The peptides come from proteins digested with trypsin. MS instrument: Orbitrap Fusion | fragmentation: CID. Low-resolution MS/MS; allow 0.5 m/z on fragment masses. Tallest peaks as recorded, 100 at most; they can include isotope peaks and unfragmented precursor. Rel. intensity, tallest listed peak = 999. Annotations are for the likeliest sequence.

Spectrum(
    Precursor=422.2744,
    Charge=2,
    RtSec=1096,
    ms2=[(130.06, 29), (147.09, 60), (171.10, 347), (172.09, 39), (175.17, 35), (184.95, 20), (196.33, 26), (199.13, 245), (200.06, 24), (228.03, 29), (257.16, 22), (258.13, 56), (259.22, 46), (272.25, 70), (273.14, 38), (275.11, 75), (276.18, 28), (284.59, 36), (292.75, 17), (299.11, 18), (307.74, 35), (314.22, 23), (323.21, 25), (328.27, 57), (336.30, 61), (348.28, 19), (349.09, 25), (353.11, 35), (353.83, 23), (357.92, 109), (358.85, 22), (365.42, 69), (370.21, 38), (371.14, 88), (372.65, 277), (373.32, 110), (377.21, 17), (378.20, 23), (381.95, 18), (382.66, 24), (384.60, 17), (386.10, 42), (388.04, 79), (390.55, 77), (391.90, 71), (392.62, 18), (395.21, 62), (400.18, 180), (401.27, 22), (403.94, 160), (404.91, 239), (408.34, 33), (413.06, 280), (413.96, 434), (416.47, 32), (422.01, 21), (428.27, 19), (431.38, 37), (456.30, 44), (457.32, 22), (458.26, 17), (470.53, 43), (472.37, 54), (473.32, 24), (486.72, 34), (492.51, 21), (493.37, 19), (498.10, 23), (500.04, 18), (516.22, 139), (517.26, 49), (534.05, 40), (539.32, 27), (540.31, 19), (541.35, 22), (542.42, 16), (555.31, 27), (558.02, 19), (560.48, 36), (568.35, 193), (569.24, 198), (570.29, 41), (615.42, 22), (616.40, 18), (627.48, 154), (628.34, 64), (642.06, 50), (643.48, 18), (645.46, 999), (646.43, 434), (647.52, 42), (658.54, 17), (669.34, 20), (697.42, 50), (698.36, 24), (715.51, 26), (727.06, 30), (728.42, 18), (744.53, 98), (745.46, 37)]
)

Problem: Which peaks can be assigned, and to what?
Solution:
  147.09 y1
  275.11 y2
  516.22 y4
  645.46 y5
  744.53 y6
  372.65 y6 2+
  199.13 b2
  456.30 b4
  569.24 b5
  697.42 b6
  371.14 y3-NH3
  171.10 a2
  413.06 parent-H2O 2+
  517.26 y4 isotope
  570.29 b5 isotope
  646.43 y5 isotope
  698.36 b6 isotope
  745.46 y6 isotope

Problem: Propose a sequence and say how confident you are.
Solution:
1. VVEQIKK (85%)
2. VVEQLKK (10%)
Leucine and isoleucine cannot be told apart here.

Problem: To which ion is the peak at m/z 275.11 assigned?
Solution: m/z 275.11 is due to y2, that is, the last 2 residues (KK), charge 1+.

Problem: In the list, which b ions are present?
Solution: b2, b4, b5 and b6.